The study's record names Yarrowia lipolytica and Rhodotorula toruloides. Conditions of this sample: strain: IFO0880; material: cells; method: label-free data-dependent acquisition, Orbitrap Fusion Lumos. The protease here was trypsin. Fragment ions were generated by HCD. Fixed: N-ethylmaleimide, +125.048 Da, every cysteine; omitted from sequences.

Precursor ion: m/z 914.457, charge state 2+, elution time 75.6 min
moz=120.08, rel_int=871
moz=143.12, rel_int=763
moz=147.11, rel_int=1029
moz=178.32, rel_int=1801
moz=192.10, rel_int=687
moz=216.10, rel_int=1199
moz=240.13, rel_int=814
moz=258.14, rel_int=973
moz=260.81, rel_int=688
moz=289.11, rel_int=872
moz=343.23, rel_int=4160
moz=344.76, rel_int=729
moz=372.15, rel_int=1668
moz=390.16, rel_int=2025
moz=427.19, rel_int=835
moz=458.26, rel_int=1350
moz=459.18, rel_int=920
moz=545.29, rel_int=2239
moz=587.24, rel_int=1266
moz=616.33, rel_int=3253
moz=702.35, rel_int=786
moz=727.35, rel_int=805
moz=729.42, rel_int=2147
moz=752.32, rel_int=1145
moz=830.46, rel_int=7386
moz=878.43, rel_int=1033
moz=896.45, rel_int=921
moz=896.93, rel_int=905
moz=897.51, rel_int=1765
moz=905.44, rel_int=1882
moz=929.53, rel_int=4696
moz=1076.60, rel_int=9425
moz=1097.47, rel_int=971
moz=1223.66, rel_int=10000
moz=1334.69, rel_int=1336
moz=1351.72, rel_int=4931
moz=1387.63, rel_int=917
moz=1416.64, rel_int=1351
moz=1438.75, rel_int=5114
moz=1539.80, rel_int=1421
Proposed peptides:
1. SSNTSQFFVTLASDPVK [very strong, 99%]
Modifications: none
Chemical formula: C81H126N20O28
Calculated mass: 1826.9050 Da
Intensity explained: 79%
Bond coverage: 13 of 16
Protein: peptidylprolyl isomerase (AAT19DRAFT_15952, A0A2T0A5A3)
Location: 182-198
Observed mass: 1826.899 Da
Stretches of unproven order: S1-N3, P15-V16
Fragment assignments:
120.08  immonium F
147.11  y1
216.10  int(NT)
289.11  b3
343.23  y3
372.15  b4-H2O
390.16  b4
458.26  y4
459.18  b5-H2O
545.29  y5
587.24  b6-H2O
616.33  y6
729.42  y7
752.32  b7
830.46  y8
929.53  y9
1076.60  y10
1223.66  y11
1334.69  y12-NH3
1351.72  y12
1438.75  y13
1539.80  y14